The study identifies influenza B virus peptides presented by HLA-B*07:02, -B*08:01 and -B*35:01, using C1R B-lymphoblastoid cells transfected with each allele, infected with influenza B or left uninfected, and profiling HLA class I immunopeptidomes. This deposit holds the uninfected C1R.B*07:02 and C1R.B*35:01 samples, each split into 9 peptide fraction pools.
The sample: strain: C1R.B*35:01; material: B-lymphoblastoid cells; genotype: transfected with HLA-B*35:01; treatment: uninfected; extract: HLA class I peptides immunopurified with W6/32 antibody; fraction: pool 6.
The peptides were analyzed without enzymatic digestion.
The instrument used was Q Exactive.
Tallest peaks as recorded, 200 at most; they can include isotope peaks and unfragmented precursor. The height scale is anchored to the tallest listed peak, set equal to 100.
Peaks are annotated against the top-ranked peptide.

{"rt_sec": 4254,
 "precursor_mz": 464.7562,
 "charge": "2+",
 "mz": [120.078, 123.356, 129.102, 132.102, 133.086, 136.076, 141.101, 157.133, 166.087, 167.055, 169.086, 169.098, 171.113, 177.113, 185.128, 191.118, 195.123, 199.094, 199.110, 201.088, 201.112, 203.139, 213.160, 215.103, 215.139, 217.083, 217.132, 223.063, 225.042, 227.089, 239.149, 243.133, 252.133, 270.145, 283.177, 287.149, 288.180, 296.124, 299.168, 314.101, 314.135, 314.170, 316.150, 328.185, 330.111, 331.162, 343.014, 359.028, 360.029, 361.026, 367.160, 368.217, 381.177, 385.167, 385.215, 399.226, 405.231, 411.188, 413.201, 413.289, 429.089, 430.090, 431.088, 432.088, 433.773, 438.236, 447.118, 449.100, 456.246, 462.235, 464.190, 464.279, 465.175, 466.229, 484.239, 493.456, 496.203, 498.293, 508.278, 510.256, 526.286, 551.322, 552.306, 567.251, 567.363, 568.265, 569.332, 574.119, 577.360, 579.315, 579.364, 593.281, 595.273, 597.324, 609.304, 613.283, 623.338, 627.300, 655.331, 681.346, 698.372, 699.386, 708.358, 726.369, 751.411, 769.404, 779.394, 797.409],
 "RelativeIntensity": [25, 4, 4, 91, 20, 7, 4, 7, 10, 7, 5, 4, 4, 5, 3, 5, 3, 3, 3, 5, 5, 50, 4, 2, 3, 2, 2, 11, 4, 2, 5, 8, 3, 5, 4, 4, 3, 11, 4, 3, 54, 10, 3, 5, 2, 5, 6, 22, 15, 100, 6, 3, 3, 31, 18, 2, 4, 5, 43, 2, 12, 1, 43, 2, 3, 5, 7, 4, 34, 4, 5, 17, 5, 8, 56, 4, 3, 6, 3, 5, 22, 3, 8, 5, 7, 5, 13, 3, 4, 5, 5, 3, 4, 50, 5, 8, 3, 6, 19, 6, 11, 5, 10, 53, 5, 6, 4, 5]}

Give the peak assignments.
y1 = 132.102, y2 = 203.139, b2 = 169.098, b3 = 270.145, b4 = 385.167, b5 = 484.239, b6 = 597.324, b7 = 726.369, b8 = 797.409, y2-H2O = 185.128, y3-H2O = 314.170, b3-H2O = 252.133, b4-H2O = 367.160, b6-H2O = 579.315, b7-H2O = 708.358, b8-H2O = 779.394, a2 = 141.101, a6 = 569.332, a7 = 698.372, a8 = 769.404, precursor-NH3²⁺ = 456.246, int. PTD-H2O = 296.124, int. PTD = 314.135, int. TDV = 316.150, int. DVL = 328.185, int. PTDV = 413.201, int. PTDVL = 526.286, int. PTDVLE = 655.331

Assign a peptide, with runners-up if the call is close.
  APTDVLEAL, 0.99

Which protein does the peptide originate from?
Midasin (MDN1, Q9NU22), residues 1156 to 1164.

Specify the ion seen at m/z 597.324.
m/z 597.324 represents b6, namely the first 6 residues (APTDVL), charge 1+.

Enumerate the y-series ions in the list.
y1 and y2.

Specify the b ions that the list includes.
b2, b3, b4, b5, b6, b7 and b8.